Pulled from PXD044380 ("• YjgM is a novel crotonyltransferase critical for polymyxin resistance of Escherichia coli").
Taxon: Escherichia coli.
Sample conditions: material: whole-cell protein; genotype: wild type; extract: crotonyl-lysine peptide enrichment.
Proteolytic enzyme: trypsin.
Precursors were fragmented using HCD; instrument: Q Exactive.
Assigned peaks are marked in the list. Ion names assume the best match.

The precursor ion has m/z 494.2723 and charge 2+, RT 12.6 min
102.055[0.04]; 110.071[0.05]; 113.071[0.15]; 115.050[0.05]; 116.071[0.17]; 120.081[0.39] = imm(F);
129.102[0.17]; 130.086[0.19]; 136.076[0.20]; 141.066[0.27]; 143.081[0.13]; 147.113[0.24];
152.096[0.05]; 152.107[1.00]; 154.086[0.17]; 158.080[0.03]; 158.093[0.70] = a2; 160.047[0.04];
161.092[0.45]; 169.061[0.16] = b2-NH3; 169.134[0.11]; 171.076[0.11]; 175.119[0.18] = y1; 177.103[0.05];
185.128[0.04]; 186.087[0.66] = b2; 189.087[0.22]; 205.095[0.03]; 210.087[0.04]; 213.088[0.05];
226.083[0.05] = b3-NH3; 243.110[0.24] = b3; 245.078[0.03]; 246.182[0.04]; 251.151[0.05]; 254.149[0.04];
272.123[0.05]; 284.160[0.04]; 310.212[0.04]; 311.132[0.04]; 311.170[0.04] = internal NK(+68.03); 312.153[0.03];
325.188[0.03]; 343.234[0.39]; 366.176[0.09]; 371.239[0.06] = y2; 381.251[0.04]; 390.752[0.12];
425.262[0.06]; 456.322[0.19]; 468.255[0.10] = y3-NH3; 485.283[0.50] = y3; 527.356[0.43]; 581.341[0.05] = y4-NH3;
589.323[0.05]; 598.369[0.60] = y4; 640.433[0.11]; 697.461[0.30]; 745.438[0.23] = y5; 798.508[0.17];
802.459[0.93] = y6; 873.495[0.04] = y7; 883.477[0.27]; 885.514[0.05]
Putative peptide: NAGFINK(+68.03)R
P(correct): 0.99
PTMs: crotonylation on K7 | Monoisotopic mass: 986.5298 Da | Error: +0.3 ppm | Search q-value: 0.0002 | From protein: Methionine--tRNA ligase (metG, Q8X7E7) | Protein positions: 397-404 | Organism: Escherichia coli | Measured neutral mass: 986.530 Da | Order not fixed by the main ion series: none